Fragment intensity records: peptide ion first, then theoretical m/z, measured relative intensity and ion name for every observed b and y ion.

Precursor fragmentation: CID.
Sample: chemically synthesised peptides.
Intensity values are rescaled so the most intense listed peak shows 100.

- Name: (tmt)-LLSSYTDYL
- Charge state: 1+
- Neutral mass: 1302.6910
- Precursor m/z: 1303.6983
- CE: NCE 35
1009.540 : 100% b7; 1172.604 : 52% b8; 793.466 : 12% b5; 894.513 : 11% b6; 630.402 : 7% b4;
456.338 : 6% b2; 543.370 : 6% b3; 961.451 : 1% y8
//

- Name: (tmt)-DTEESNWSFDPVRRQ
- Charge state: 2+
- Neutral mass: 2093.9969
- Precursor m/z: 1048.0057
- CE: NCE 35
1440.612 : 100% b10; 655.400 : 63% y5; 875.911 : 51% y14++; 974.971 : 19% b14++; 704.330 : 6% b4;
575.287 : 5% b3; 905.405 : 5% b6; 1091.484 : 5% b7; 1391.682 : 4% y11; 760.866 : 3% y12++;
896.921 : 3% b13++; 1178.516 : 3% b8; 696.344 : 2% y11++; 791.362 : 2% b5; 1004.527 : 2% y8;
1325.585 : 2% b9; 345.197 : 1% b1; 446.245 : 1% b2; 595.807 : 1% y9++; 917.495 : 1% y7;
1190.607 : 1% y9; 1520.724 : 1% y12; 1750.814 : 1% y14
//

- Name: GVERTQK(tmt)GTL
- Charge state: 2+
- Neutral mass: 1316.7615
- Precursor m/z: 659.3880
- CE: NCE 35
516.822 : 100% y7++; 593.841 : 67% b9++; 1161.679 : 47% y8; 581.343 : 39% y8++; 514.806 : 33% b7++;
876.535 : 33% y6; 543.289 : 27% b5; 647.429 : 24% y4; 442.241 : 18% b4; 775.488 : 12% y5;
630.877 : 10% y9++; 671.347 : 8% b6
//

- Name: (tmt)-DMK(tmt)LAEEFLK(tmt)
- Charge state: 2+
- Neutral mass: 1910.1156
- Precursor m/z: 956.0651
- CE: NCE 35
783.970 : 100% y9++; 376.276 : 59% y1; 768.431 : 19% b9++; 1535.854 : 16% b9; 636.428 : 13% y3;
765.471 : 12% y4; 833.496 : 12% b3; 1275.702 : 12% b7; 1078.635 : 11% y7; 1146.659 : 11% b6;
946.580 : 10% b4; 894.513 : 9% y5; 489.360 : 8% y2; 1422.770 : 8% b8; 1017.617 : 7% b5;
965.551 : 6% y6; 638.355 : 5% b7++; 711.889 : 5% b8++; 345.197 : 3% b1; 573.833 : 3% b6++;
718.450 : 3% y8++; 1566.933 : 3% y9; 1435.892 : 2% y8; 447.760 : 1% y5++; 476.238 : 1% b2
//

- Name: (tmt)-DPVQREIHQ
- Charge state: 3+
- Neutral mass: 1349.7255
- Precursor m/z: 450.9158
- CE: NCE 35
602.835 : 100% b8++; 345.197 : 62% b1; 503.775 : 45% y8++; 534.306 : 39% b7++; 477.764 : 14% b6++;
442.250 : 10% b2; 397.219 : 5% y3; 147.076 : 3% y1; 284.135 : 3% y2; 413.243 : 2% b5++;
526.262 : 2% y4; 541.318 : 2% b3; 405.714 : 1% y6++; 810.422 : 1% y6
//

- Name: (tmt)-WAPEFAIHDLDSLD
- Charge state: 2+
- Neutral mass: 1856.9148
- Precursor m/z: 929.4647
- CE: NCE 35
762.888 : 100% b11++; 1044.572 : 59% b7; 648.832 : 58% b9++; 806.404 : 57% b12++; 862.946 : 46% b13++;
814.358 : 37% y7; 705.374 : 29% b10++; 591.319 : 17% b8++; 713.382 : 15% b4; 860.450 : 13% b5;
487.287 : 12% b2; 1181.630 : 11% b8; 931.488 : 10% b6; 499.743 : 7% y9++; 584.339 : 7% b3;
1371.643 : 7% y12; 416.250 : 5% b1; 1296.657 : 4% b9; 1442.680 : 4% y13; 1145.547 : 3% y10;
637.799 : 2% y11++; 686.325 : 2% y12++; 721.844 : 2% y13++; 998.479 : 2% y9; 1409.741 : 2% b10;
562.272 : 1% y5; 1274.590 : 1% y11; 1611.800 : 1% b12
//

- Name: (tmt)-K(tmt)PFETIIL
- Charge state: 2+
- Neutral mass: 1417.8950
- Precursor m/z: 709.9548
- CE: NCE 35
644.407 : 100% b7++; 587.428 : 72% b1; 588.360 : 64% y5; 531.323 : 20% b5++; 480.800 : 6% b4++;
1174.724 : 3% b6; 832.482 : 2% y7; 1061.640 : 2% b5; 960.592 : 1% b4
//

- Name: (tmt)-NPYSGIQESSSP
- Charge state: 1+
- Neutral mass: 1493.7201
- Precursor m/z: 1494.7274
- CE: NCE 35
1379.664 : 100% b11; 1118.568 : 59% b8; 861.467 : 42% b6; 989.525 : 35% b7; 1292.632 : 33% b10;
1205.600 : 32% b9; 748.383 : 21% b5; 1151.521 : 21% y11; 691.361 : 15% b4; 604.329 : 13% b3;
747.352 : 1% y7; 891.405 : 1% y9; 1054.469 : 1% y10
//

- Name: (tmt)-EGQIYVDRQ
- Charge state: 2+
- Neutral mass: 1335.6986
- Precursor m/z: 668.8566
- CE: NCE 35
595.822 : 100% b8++; 1034.536 : 94% b7; 303.178 : 55% y2; 820.440 : 43% b5; 657.377 : 35% b4;
544.293 : 32% b3; 978.500 : 28% y8; 919.509 : 27% b6; 359.213 : 19% b1; 793.420 : 15% y6;
680.336 : 12% y5; 517.273 : 9% y4; 921.479 : 9% y7; 416.234 : 7% b2; 418.204 : 4% y3
//

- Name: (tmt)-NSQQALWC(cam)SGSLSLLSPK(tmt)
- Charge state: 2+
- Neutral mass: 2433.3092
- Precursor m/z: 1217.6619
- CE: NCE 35
871.484 : 100% b6; 473.328 : 97% y2; 758.399 : 67% b5; 1057.563 : 59% b7; 1563.840 : 54% y12;
1874.963 : 54% b15; 1377.761 : 52% y11; 560.361 : 49% y3; 1961.995 : 48% b16; 687.362 : 45% b4;
873.561 : 39% y6; 1876.020 : 38% y15; 1130.698 : 25% y9; 673.445 : 23% y4; 1676.924 : 22% y13;
376.276 : 21% y1; 1561.763 : 20% b12; 1761.879 : 20% b14; 559.304 : 17% b3; 786.529 : 16% y5;
986.645 : 16% y7; 1304.625 : 16% b9; 1648.795 : 16% b13; 1747.961 : 16% y14; 1073.677 : 12% y8;
1448.679 : 12% b11; 1361.647 : 11% b10; 874.484 : 8% y14++; 344.213 : 4% b1; 431.245 : 3% b2;
689.384 : 2% y11++; 1217.594 : 2% b8; 1002.543 : 1% y16++
//

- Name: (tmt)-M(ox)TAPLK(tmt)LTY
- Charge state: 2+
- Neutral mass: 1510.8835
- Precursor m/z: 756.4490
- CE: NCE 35
963.608 : 100% y6; 665.912 : 88% b8++; 615.388 : 60% b7++; 558.846 : 46% b6++; 1034.645 : 44% y7;
1135.692 : 41% y8; 549.290 : 32% b3; 377.206 : 13% b1; 478.253 : 10% b2; 646.343 : 5% b4;
568.350 : 3% y8++; 517.826 : 2% y7++; 866.555 : 2% y5; 482.307 : 1% y6++
//

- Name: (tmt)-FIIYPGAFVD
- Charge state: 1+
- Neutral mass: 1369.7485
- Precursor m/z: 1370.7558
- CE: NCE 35
766.470 : 100% b4; 603.407 : 68% b3; 490.323 : 37% b2; 768.356 : 18% y7; 991.581 : 17% b7;
605.293 : 15% y6; 1138.650 : 14% b8; 1237.718 : 9% b9; 920.544 : 7% b6; 863.523 : 3% b5;
994.524 : 2% y9; 881.440 : 1% y8
//

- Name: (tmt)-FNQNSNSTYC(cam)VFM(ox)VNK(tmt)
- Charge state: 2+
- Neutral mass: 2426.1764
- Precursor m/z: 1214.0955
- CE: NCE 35
1544.700 : 100% b11; 1691.769 : 80% b12; 490.319 : 60% y2; 820.415 : 60% b5; 934.458 : 60% b6;
1285.601 : 60% b9; 1445.632 : 60% b10; 491.282 : 40% b2; 589.387 : 40% y3; 619.340 : 40% b3;
733.383 : 40% b4; 883.491 : 40% y5; 1021.490 : 40% b7; 1122.538 : 40% b8; 1142.590 : 40% y7;
376.276 : 20% y1; 1305.653 : 20% y8; 1493.733 : 20% y10; 1937.872 : 20% b14
//

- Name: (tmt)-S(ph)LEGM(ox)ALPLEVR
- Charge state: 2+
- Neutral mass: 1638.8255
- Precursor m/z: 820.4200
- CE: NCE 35
726.451 : 100% y6; 613.367 : 35% y5; 1027.473 : 21% b7; 639.295 : 15% b3; 1001.545 : 15% y9;
797.488 : 14% y7; 1366.653 : 10% b10; 274.187 : 8% y2; 1130.587 : 8% y10; 1465.721 : 7% b11;
914.389 : 5% b6; 397.169 : 4% b1; 843.352 : 4% b5; 944.523 : 4% y8; 1243.672 : 4% y11;
403.230 : 3% y3; 510.253 : 3% b2; 696.317 : 3% b4; 472.765 : 2% y8++; 501.276 : 2% y9++;
516.314 : 2% y4; 1237.610 : 2% b9; 1124.526 : 1% b8
//